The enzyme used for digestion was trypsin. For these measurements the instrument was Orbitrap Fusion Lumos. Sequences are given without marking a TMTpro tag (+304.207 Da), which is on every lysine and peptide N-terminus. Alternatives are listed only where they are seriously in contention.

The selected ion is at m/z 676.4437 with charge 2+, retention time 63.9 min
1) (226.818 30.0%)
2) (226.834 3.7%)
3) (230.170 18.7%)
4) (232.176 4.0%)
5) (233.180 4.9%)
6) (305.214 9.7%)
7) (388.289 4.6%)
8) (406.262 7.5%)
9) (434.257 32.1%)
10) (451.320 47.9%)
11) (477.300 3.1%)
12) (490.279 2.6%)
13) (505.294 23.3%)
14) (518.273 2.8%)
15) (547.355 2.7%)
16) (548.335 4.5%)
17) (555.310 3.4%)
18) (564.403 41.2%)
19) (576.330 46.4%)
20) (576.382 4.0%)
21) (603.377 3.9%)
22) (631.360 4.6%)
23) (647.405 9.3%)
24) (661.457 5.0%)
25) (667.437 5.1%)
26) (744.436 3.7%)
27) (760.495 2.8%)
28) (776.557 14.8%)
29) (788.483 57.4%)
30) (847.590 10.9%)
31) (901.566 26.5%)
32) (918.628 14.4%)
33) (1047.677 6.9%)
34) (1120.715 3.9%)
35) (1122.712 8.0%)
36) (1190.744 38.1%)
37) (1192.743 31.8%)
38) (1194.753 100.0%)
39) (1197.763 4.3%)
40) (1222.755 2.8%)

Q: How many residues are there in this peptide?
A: The peptide is 7 residues long.

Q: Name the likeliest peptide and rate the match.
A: EAAVILK [95%]

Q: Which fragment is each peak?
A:
mz,ion
305.214,cleaved tag
406.262,a1
434.257,b1
451.320,y1
477.300,a2
505.294,b2
548.335,a3
564.403,y2
576.330,b3
667.437,prec-H2O(2+)
776.557,y4
788.483,b5
847.590,y5
901.566,b6
918.628,y6

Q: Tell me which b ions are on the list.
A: b1, b2, b3, b5 and b6.

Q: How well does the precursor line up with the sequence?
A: The calculated m/z comes out at 676.4439, for an error of -0.2 ppm.

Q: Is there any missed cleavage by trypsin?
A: No.

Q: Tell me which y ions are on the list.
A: y1, y2, y4, y5 and y6.